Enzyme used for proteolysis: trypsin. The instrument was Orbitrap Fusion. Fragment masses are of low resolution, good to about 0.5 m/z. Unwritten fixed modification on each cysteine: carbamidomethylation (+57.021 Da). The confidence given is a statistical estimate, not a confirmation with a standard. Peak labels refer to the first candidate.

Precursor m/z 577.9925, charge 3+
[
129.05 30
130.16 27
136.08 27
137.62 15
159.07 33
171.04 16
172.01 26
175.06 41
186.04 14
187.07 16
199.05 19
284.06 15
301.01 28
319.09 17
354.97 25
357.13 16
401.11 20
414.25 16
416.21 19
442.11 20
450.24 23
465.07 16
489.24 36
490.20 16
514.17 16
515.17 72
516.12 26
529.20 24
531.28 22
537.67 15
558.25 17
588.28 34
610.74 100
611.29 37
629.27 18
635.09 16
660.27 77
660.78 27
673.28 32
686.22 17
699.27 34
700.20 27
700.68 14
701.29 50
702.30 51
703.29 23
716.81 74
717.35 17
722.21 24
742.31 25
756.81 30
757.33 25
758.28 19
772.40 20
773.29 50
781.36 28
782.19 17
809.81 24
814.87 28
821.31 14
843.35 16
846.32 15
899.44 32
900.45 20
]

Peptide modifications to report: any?
No, none.

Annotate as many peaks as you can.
{"y1-H2O": 129.05, "b3++": 172.01, "y3": 319.09, "b4": 442.11, "y5": 489.24, "y5 M+1": 490.20, "y6": 588.28, "b6": 699.27, "y7": 702.30, "y7 M+1": 703.29, "y8": 773.29, "b7": 846.32}

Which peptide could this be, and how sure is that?
VKDVQEFLANVGLTAK
Chance of being right: 0.99
Runners-up: n/a